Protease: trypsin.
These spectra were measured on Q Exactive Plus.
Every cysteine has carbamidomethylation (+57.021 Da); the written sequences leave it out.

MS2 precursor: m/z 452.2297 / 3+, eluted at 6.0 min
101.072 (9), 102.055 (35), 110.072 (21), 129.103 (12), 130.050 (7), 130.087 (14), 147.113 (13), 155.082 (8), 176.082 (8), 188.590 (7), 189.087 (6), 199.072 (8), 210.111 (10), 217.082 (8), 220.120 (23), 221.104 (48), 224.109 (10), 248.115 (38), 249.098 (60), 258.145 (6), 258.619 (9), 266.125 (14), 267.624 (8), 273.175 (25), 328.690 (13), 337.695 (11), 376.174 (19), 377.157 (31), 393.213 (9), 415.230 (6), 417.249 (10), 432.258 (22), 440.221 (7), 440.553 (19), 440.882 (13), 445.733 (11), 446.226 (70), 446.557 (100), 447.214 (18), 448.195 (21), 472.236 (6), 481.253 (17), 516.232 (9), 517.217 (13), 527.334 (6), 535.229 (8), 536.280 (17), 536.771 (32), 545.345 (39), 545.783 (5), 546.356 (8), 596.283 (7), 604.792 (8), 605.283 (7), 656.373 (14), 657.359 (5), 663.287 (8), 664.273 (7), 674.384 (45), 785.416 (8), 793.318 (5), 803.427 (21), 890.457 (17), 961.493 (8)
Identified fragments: 147.113 is y_1, 432.258 is y_3, 545.345 is y_4, 273.175 is y_4²⁺, 674.384 is y_5, 337.695 is y_5²⁺, 803.427 is y_6, 890.457 is y_7, 445.733 is y_7²⁺, 961.493 is y_8, 481.253 is y_8²⁺, 266.125 is b_2, 604.792 is b_10²⁺, 129.103 is y_1-H2O, 130.087 is y_1-NH3, 258.145 is y_2-H2O, 415.230 is y_3-NH3, 527.334 is y_4-H2O, 656.373 is y_5-H2O, 657.359 is y_5-NH3, 328.690 is y_5-H2O²⁺, 785.416 is y_6-H2O, 393.213 is y_6-H2O²⁺, 536.280 is y_9-H2O²⁺, 536.771 is y_9-NH3²⁺, 248.115 is b_2-H2O, 249.098 is b_2-NH3, 376.174 is b_3-H2O, 377.157 is b_3-NH3, 188.590 is b_3-H2O²⁺, 447.214 is b_4-H2O, 448.195 is b_4-NH3, 224.109 is b_4-H2O²⁺, 535.229 is b_5-NH3, 267.624 is b_5-H2O²⁺, 663.287 is b_6-H2O, 664.273 is b_6-NH3, 793.318 is b_7-NH3, 101.072 is a_1, 446.226 is prec-H2O³⁺, 446.557 is prec-NH3³⁺, 189.087 is int. SE-CO, 199.072 is int. SE-H2O, 217.082 is int. SE, 102.055 is imm E, 110.072 is imm H
Interpretation: QHQASEEIREK
P(correct): 99%
PTMs: none
Chemical formula: C55H91N19O21
Theoretical neutral mass: 1353.6637 Da
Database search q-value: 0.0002
Order taken from the database: Q1-H2, R9-E10